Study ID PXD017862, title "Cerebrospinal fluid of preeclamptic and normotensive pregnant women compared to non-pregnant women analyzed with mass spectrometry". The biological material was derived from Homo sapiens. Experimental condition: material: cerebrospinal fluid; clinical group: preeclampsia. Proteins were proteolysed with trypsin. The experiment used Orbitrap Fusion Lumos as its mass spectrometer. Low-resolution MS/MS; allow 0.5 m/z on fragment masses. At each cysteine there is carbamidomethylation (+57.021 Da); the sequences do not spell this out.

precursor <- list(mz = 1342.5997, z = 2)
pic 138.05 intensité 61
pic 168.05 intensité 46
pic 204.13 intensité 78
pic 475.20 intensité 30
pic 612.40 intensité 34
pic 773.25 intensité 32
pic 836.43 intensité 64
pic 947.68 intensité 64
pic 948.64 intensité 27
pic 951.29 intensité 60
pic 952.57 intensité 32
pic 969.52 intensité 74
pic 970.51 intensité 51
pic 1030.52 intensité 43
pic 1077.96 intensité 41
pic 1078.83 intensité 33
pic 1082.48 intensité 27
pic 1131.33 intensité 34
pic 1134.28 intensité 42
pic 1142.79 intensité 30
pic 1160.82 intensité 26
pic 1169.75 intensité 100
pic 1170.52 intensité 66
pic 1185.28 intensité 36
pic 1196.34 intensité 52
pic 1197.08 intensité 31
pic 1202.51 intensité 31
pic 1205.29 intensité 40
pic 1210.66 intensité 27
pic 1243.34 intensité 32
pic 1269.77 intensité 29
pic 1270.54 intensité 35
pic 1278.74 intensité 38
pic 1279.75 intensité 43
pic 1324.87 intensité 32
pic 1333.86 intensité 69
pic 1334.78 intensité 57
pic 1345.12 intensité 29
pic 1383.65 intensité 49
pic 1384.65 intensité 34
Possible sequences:
* AEAEENEKETAVSTEDDSHHKAEK: 0.99
PTMs: none
Theoretical neutral mass: 2683.1845 Da
Precursor error: +0.1 ppm
Backbone bonds with an ion: 13 of 23
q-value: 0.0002
From protein: SPARC-like protein 1 (SPARCL1, Q14515)
Protein positions: 47-70
Organism: Homo sapiens
Order not shown by the fragments: A1-E4, N6-E7, K8-E9, S13-D16, S18-H19, A22-E23
Peaks accounted for: 475.20 y4, 612.40 y5, 773.25 b7, 836.43 y7, 951.29 y8, 1030.52 b9, 1077.96 y19++, 1131.33 b10, 1142.79 y20++, 1160.82 b21-H2O++ or b21-NH3++, 1169.75 b21++, 1202.51 b11, 1269.77 b23++, 1333.86 p-H2O++, 1383.65 y12, 1384.65 y12 13C